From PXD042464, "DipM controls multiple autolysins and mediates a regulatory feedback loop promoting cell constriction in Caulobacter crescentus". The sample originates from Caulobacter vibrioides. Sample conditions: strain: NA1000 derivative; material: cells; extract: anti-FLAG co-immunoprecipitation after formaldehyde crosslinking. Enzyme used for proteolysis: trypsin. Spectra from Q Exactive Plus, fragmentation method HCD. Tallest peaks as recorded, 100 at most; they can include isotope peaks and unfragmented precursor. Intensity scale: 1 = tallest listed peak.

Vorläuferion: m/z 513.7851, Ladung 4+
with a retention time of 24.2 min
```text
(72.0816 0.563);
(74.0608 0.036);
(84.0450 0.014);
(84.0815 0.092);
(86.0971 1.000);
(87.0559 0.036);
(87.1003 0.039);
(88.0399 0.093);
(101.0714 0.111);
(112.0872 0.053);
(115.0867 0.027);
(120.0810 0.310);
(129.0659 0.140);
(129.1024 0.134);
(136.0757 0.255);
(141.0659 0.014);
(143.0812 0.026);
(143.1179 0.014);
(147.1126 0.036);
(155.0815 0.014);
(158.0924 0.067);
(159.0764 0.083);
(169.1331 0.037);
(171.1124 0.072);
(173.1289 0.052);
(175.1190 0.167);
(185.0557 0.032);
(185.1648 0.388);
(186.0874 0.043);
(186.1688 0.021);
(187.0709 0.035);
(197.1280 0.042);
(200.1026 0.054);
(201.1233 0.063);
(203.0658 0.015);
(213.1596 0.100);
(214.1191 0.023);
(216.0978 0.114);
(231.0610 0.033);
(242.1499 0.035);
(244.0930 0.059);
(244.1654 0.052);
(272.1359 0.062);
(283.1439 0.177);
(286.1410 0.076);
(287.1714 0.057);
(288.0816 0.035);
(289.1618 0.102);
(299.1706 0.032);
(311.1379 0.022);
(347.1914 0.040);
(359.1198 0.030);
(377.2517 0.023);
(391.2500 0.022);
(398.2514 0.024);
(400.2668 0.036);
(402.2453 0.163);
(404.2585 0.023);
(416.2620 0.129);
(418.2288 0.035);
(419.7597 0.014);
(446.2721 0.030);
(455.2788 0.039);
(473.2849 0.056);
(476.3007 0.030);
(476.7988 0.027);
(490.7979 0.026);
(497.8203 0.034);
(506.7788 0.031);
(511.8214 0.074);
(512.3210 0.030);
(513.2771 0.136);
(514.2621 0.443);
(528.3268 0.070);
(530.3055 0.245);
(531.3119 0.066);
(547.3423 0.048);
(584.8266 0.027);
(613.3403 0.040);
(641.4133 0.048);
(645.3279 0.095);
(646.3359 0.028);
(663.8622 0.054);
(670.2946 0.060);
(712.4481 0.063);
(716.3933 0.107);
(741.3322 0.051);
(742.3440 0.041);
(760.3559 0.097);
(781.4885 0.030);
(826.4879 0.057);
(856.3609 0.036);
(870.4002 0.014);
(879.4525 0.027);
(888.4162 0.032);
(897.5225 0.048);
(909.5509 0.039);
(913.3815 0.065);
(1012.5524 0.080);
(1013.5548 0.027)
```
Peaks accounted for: imm V (72.0816) | imm T (74.0608) | imm K-NH3 (84.0815) | imm L/I (86.0971) | imm N (87.0559) | imm L/I M+1 (87.1003) | imm D (88.0399) | internal GA-CO (101.0714) | imm R-NH3 (112.0872) | internal AA-CO (115.0867) | b3-H2O^2 (120.0810) | internal GA (129.0659) | internal AA (143.0812) | internal IG-CO (143.1179) | y1-NH3 (158.0924) | internal AD-CO (159.0764) | internal PV-CO (169.1331) | internal IG (171.1124) | internal VT-CO (173.1289) | y1 (175.1190) | internal AD (187.0709) | internal PV (197.1280) | internal GAA (200.1026) | internal VT (201.1233) | internal DD-CO (203.0658) | internal AAA (214.1191) | internal DD (231.0610) | internal IGA (242.1499) | internal GAD (244.0930) | y2-NH3 (272.1359) | internal DDG (288.0816) | y2 (289.1618) | internal AIN (299.1706) | internal GADD (359.1198) | b8^2 (391.2500) | y3 (402.2453) | y4 (473.2849) | b10^2 (476.3007) | b10^2 M+1 (476.7988) | b11^2 (511.8214) | b11^2 M+1 (512.3210) | y5 (530.3055) | y5 M+1 (531.3119) | b12^2 (547.3423) | y6 (645.3279) | y6 M+1 (646.3359) | y7 (760.3559) | b8 (781.4885) | y9-H2O (870.4002) | y9 (888.4162)
Suggested sequence: KGAKPVTVIGAAAGADDGAINR
Est. probability: 99%
Elemental formula: C87H150N28O29 | Precursor error: -0.5 ppm | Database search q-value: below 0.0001 | Protein's organism: Caulobacter vibrioides | Residues whose order the peaks leave open: K1-V8, I9-G10, G14-A15
Probably co-isolated: VLTGGVDANALQRPK, 3+, precursor 513.63. Ions: y1 (147.1126) | b2 (213.1596) | y2 (244.1654) | y3 (400.2668) | y4 (528.3268) | y5 (641.4133) | y6 (712.4481) | y7 (826.4879) | y8 (897.5225) | y9 (1012.5524)